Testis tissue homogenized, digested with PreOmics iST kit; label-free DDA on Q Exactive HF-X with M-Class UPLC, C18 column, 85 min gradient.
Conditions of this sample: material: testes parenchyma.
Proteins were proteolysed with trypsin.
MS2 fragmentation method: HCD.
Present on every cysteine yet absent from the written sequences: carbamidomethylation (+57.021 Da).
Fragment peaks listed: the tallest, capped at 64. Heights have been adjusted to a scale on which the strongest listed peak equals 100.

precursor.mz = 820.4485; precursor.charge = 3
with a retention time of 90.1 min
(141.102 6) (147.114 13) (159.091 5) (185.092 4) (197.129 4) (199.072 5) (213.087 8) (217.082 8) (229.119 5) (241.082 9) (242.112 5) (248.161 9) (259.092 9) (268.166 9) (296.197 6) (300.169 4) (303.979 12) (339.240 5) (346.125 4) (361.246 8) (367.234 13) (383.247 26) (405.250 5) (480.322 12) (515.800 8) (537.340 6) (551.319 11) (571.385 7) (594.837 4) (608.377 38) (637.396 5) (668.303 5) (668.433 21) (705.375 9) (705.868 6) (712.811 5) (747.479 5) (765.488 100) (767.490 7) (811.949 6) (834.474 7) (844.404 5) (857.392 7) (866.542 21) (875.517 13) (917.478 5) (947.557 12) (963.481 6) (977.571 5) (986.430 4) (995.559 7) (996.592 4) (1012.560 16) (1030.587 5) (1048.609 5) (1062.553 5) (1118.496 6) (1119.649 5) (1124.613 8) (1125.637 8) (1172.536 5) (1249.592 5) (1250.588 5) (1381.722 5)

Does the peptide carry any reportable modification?
No, none.

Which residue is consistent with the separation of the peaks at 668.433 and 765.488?
It works out to 97.055, which fits proline (P) (residue mass 97.053).

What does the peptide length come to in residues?
Residue count: 23.

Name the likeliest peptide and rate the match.
#1 APVVLQPELTASEEETPPPLLTK - 99%

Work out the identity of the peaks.
a2 141.10, y1 147.11, internal PV 197.13, internal SE-H2O 199.07, internal SE 217.08, internal EE-H2O 241.08, y2 248.16, internal EE 259.09, b3 268.17, internal PVV 296.20, a4 339.24, internal SEE 346.13, y3 361.25, b4 367.23, y7^2 383.25, internal PPPL 405.25, b5 480.32, internal PVVLQ 537.34, y5 571.39, b6 608.38, y6 668.43, y7-H2O 747.48, y7 765.49, b8 834.47, y8 866.54, y17-H2O^2 917.48, b9 947.56, y9-H2O 977.57, b10-H2O 1030.59, b10 1048.61, b11 1119.65, y10 1124.61

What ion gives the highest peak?
The peak at m/z 765.488 belongs to y7, i.e. the last 7 residues (PPPLLTK), charge 1+.

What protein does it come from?
Apoptotic chromatin condensation inducer 1 (ACIN1, A0ABI0NNR2), residues 398 to 420.

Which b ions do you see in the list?
b3, b4, b5, b6, b8, b9, b10 and b11.